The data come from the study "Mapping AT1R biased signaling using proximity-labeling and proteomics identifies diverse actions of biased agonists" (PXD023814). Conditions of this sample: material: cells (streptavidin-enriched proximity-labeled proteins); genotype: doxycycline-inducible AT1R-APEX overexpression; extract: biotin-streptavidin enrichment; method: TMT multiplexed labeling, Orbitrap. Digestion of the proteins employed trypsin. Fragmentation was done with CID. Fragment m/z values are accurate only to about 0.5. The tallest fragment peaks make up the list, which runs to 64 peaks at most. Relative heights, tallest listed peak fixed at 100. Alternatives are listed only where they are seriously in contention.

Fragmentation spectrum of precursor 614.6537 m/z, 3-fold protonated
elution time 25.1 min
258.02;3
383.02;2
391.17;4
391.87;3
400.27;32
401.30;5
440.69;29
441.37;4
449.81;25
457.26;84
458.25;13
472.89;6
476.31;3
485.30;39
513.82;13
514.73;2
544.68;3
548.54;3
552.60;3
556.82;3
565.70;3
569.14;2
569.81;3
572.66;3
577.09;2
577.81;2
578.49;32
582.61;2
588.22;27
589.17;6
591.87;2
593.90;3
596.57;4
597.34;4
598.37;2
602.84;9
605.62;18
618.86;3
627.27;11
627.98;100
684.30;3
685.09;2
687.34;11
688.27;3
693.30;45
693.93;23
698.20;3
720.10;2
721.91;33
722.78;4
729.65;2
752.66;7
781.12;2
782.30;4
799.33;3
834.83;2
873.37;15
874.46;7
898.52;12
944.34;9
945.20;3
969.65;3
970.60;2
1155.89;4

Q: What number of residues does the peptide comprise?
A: 16 residues.

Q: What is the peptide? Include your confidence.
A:
1. [TMT6plex]-APDGQTVAGEVMGPQR (prob. 0.99)

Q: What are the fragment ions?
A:
400.27 y3
457.26 y4
588.22 y5
687.34 y6
873.37 y8
944.34 y9
472.89 y9++
898.52 b7
449.81 b7++
969.65 b8
578.49 b10++
627.98 b11++
693.30 b12++
721.91 b13++
485.30 a3 or b8++
401.30 y3 isotope
458.25 y4 isotope
589.17 y5 isotope
688.27 y6 isotope
874.46 y8 isotope
945.20 y9 isotope
970.60 b8 isotope

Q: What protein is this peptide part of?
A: WD repeat-containing protein 44 (WDR44, Q5JSH3), residues 324 to 339.

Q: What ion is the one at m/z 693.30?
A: m/z 693.30 = b12++; the first 12 residues (APDGQTVAGEVM), charge 2+.

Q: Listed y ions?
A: y3, y4, y5, y6, y8 and y9.